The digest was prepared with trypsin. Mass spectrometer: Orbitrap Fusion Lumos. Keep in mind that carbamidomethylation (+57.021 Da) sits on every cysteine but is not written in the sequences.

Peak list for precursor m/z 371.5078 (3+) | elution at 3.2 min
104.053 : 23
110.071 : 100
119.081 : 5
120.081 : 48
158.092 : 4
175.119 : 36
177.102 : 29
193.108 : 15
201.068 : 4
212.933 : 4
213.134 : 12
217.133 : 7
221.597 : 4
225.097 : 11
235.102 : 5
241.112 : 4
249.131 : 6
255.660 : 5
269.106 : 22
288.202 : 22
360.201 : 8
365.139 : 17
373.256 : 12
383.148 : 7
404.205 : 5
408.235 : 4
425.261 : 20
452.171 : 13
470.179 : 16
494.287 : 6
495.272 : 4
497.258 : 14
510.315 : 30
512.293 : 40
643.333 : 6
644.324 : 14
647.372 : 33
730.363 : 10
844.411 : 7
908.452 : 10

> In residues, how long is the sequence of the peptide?
Peptide length = 9 residues.

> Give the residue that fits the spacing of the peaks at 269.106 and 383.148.
gap=114.042; residue=asparagine (N); residue mass=114.043

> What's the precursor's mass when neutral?
From (m/z − 1.00728) × 3 we get 1111.502 Da.

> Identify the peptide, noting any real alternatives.
HMNSMSHLR
Chance of being right: 99%
Next best: -

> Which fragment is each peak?
104.05 = M immonium | 110.07 = H immonium | 158.09 = y1-NH3 | 175.12 = y1 | 213.13 = y3++ | 225.10 = int SH | 241.11 = a2 | 269.11 = b2 | 288.20 = y2 | 365.14 = b3-H2O | 383.15 = b3 | 408.24 = y3-NH3 | 425.26 = y3 | 452.17 = b4-H2O | 470.18 = b4 | 494.29 = y4-H2O | 512.29 = y4 | 643.33 = y5 | 730.36 = y6 | 844.41 = y7

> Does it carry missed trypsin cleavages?
No.

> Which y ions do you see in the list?
y1, y2, y3, y4, y5, y6 and y7.

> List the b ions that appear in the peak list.
b2, b3 and b4.

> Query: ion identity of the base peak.
The peak at m/z 110.071 comes from H immonium, that is, the immonium ion of histidine.